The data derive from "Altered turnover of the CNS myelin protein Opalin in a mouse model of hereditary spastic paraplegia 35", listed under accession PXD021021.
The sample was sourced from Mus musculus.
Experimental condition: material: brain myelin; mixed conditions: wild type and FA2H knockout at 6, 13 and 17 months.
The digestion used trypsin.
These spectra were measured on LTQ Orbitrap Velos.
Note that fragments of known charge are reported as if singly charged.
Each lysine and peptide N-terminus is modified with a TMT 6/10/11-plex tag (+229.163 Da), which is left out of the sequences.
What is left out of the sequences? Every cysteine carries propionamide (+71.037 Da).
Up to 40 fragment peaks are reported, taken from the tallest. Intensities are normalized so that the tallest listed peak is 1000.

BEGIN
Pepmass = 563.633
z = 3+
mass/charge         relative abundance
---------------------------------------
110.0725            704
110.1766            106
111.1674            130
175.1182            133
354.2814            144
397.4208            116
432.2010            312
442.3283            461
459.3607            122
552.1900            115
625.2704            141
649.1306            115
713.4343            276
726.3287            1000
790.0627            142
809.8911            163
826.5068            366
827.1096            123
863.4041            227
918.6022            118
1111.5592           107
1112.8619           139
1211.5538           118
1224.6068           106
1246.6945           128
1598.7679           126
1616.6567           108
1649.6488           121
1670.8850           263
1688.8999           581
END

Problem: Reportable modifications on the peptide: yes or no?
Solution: No modification to report.

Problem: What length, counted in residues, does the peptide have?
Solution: Residue count: 11.

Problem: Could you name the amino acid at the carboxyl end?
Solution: It is arginine (R).

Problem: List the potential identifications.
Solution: VLPCLHTFCER
Assignment confidence: 99%
Other contenders: none found

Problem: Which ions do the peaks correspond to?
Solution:
* 110.07 = H immonium
* 175.12 = y1
* 432.20 = y6 2+
* 442.33 = b2
* 625.27 = y4
* 713.43 = b4
* 726.33 = y5
* 826.51 = b5
* 863.40 = y6
* 1688.90 = precursor

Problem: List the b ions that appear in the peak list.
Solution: b2, b4 and b5.

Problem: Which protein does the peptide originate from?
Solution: Tripartite motif-containing protein 2 (Trim2, Q9ESN6), residues 35 to 45; number of other genes with the same peptide: 3.

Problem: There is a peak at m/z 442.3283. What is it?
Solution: Peak at m/z 442.3283, assigned b2: the first 2 residues (VL), charge 1+.

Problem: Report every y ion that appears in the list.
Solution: y1, y4, y5 and y6.